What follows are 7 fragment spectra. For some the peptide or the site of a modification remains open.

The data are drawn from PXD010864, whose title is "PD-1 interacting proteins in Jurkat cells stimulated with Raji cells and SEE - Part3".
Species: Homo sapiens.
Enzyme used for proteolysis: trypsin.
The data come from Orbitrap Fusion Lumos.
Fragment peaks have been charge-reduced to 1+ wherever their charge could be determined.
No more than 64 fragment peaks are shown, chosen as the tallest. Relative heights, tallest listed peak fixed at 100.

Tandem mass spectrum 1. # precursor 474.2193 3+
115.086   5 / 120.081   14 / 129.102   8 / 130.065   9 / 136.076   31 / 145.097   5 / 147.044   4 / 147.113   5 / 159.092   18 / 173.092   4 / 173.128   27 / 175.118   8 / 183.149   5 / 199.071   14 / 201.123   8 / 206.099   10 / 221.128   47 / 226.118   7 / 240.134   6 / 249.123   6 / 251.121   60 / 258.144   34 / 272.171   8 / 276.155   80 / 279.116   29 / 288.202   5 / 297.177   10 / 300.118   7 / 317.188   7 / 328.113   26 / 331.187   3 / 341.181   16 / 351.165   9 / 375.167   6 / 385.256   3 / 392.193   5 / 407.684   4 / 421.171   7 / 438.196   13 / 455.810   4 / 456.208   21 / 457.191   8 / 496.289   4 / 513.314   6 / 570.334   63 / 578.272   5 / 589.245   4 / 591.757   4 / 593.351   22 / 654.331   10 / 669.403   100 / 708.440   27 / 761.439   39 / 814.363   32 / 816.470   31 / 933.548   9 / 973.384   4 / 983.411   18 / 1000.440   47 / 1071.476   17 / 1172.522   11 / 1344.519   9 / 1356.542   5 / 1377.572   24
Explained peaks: 175.118 is y1, 288.202 is y2, 654.331 is y5, 814.363 is y6, 407.684 is y6^2, 1000.440 is y7, 1071.476 is y8, 1172.522 is y9, 249.123 is b2, 983.411 is y7-NH3, 221.128 is a2, 120.081 is imm. F, 159.092 is imm. W
Interpretation: TFTAWC(cam)NS(fo)HLR, probability 85%; alternatively anything else, probability 15%

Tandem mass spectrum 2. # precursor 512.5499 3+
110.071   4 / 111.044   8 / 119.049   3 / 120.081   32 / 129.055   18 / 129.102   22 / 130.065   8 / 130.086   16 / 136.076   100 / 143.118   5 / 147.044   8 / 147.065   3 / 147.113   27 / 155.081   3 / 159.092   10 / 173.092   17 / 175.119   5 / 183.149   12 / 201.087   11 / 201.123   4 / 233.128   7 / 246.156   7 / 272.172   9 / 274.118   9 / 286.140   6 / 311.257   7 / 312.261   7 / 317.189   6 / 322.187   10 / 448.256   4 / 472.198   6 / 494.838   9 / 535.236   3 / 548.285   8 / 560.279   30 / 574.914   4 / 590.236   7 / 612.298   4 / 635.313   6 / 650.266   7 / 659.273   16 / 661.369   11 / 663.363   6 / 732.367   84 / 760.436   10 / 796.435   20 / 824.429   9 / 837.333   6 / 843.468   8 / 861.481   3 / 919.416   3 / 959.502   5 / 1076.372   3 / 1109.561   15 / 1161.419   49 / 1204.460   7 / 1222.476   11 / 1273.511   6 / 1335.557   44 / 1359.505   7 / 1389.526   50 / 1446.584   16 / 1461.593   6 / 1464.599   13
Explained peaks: no ion series assigned
Interpretation: unknown

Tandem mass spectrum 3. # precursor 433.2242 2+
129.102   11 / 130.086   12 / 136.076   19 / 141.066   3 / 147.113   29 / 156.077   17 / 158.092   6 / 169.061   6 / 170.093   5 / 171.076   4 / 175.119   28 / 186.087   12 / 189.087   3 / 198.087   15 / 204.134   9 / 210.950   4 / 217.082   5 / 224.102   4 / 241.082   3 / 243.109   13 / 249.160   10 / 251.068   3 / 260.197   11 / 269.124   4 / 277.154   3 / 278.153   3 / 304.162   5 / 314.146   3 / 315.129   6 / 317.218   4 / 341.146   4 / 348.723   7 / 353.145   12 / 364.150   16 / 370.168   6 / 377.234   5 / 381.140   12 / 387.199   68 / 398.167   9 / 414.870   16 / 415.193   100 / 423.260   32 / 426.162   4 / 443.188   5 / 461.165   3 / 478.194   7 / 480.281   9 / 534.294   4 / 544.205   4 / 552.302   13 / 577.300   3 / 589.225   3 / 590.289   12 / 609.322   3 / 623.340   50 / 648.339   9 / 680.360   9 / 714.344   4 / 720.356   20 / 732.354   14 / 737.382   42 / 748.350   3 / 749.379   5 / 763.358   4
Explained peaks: 147.113 is y1, 260.197 is y2, 423.260 is y3, 552.302 is y4, 623.340 is y5, 737.382 is y6, 243.109 is b2, 314.146 is b3, 443.188 is b4, 129.102 is y1-H2O, 130.086 is y1-NH3, 534.294 is y4-H2O, 720.356 is y6-NH3, 426.162 is b4-NH3, 589.225 is b5-NH3, 415.193 is a4, 315.129 is int NAE, 364.150 is int AEY, 478.194 is int NAEY, 136.076 is imm. Y
Interpretation: (cam)-ANAEYIK, probability 85%; alternatively anything else, probability 15%

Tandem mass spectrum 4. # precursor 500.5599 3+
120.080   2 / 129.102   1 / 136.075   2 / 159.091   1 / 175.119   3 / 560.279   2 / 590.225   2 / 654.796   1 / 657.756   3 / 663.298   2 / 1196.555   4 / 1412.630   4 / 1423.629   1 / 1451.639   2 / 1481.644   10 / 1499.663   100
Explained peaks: 175.119 is y1, 1196.555 is y10, 663.298 is y11^2, 1412.630 is y12, 654.796 is y11-NH3^2, 1499.663 is precursor
Interpretation: SSEIEQAVQSLDR + a calcium ion in place of two protons (+37.947 Da) (site open), probability 40%; alternatively anything else, probability 60%

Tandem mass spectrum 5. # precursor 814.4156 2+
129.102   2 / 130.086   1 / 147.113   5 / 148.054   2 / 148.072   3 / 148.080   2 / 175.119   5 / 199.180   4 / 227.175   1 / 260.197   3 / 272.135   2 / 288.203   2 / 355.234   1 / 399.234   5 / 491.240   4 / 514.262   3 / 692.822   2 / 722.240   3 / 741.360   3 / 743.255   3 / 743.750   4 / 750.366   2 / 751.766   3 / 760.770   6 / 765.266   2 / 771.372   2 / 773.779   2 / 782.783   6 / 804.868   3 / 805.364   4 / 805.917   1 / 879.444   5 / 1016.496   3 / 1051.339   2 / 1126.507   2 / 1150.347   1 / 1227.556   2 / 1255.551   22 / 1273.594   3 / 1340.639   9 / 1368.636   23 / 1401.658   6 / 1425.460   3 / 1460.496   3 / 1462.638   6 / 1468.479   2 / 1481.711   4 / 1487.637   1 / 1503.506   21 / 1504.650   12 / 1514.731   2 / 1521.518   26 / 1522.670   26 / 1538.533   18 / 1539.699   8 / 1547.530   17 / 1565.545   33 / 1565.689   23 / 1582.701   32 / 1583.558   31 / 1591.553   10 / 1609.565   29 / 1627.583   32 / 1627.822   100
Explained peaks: 147.113 is y1, 260.197 is y2, 1273.594 is y10, 1401.658 is y11, 1514.731 is y12, 227.175 is b2, 355.234 is b3, 771.372 is b6, 1126.507 is b9, 1255.551 is b10, 1368.636 is b11, 1481.711 is b12, 741.360 is b12^2, 129.102 is y1-H2O, 130.086 is y1-NH3, 692.822 is y11-NH3^2, 199.180 is a2, 1227.556 is a10, 1340.639 is a11, 805.917 is precursor-NH3^2, 1627.822 is precursor
Interpretation: LIQEQHPEEELIK plus a sodium ion in place of a proton (+21.982 Da), site not determined, probability 40%; alternatively anything else, probability 60%

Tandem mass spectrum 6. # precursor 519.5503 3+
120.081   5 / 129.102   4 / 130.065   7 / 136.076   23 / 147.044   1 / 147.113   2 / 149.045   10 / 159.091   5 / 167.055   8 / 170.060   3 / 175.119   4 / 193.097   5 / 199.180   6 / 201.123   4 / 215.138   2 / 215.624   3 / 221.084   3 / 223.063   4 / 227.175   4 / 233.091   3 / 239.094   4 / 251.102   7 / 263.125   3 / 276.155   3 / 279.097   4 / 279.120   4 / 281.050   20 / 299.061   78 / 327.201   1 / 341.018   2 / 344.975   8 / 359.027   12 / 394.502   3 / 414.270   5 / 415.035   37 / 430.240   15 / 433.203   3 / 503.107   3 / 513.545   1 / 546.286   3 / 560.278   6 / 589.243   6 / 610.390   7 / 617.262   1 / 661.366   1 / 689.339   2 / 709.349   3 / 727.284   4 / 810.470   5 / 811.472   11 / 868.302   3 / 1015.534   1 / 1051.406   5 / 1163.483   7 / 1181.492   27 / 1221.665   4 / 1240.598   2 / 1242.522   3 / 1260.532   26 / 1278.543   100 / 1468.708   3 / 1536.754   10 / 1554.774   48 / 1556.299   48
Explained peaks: 175.119 is y1, 430.240 is y4, 215.624 is y4^2, 689.339 is y7, 1181.492 is y11, 394.502 is y11^3, 1278.543 is y12, 279.097 is b2, 868.302 is b7, 1163.483 is y11-H2O, 1260.532 is y12-H2O, 251.102 is a2, 513.545 is precursor-H2O^3, 136.076 is imm. Y
Interpretation: YDPPLEDGAMPSAR + a calcium ion in place of two protons (+37.947 Da) (site open), probability 30%; alternatively anything else, probability 70%

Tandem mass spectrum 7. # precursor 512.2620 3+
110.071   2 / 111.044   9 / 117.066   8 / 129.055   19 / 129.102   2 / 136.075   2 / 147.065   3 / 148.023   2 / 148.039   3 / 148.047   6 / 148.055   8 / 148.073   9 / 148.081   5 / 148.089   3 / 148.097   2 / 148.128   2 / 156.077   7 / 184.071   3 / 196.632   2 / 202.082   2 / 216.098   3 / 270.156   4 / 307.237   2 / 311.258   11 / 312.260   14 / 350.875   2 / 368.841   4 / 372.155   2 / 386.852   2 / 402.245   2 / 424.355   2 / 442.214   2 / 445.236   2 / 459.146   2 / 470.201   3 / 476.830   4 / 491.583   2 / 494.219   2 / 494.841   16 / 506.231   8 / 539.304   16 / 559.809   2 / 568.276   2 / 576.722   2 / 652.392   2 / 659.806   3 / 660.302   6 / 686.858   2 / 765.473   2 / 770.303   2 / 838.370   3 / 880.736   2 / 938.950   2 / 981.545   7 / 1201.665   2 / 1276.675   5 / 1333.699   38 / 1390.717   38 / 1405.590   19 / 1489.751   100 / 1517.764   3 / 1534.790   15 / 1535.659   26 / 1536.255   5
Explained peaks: no ion series assigned
Interpretation: unassigned